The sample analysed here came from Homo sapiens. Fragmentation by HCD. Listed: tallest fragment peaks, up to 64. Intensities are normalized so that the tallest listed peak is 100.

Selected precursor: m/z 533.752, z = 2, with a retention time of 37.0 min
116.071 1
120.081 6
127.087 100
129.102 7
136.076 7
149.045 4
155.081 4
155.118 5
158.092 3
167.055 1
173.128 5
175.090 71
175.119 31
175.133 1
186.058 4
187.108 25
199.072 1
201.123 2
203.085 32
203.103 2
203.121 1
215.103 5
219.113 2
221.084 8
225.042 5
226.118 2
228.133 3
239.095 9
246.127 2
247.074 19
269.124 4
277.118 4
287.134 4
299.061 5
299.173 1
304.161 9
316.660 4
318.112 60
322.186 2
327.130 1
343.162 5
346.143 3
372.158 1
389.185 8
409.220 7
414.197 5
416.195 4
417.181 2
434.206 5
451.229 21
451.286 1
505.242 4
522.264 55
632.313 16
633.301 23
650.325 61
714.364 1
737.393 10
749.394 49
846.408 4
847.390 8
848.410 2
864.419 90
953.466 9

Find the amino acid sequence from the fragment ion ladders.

Precursor record: m/z 533.752 | charge 2+ | neutral mass 1065.489 Da.

From a start of water plus a proton (19.018), the y ions read from the C-terminal end:
y1 175.119: +156.101 = R
y2 304.161: +129.042 = E
y3 451.229: +147.068 = F
y4 522.264: +71.035 = A
y5 650.325: +128.061 = Q
y6 749.394: +99.069 = V
y7 864.419: +115.025 = D
Subtracting the last y ion from MH+: 202.08 = maybe A + M, or D + S, or T + T; order not shown

b ions, from the N-terminus, starting at a proton (1.007):
b2 203.085: +202.078 = maybe A + M, or D + S, or T + T; order not shown
b3 318.112: +115.027 = D
b4 417.181: +99.069 = V

Putting the steps together: <gap 202.078>DVQAFER. This is not a full sequence.

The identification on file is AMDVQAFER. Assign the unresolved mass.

AM weighs 202.078, for the gap of 202.078.
Its calculated mass is 1065.491 Da, and the precursor gives 1065.489.

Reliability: 0.99
Interpreted peaks: 864.419 y7, 175.090 a2, 650.325 y5, 318.112 b3, 522.264 y4, 749.394 y6, 203.085 b2, 175.119 y1, 187.108 int DV-28, 633.301 y5-17, 451.229 y3, 247.074 int MD, 632.313 y5-18, 304.161 y2, 389.185 a4, 847.390 y7-17, 120.081 immonium F, 343.162 int DVQ, 414.197 int DVQA, 215.103 int DV, 434.206 y3-17, 505.242 y4-17, 287.134 y2-17, 277.118 int FE, 846.408 y7-18, 316.660 y5-18^2, 228.133 int VQ, 346.143 int MDV, 158.092 y1-17, 417.181 b4, 219.113 int AF, 299.173 int VQA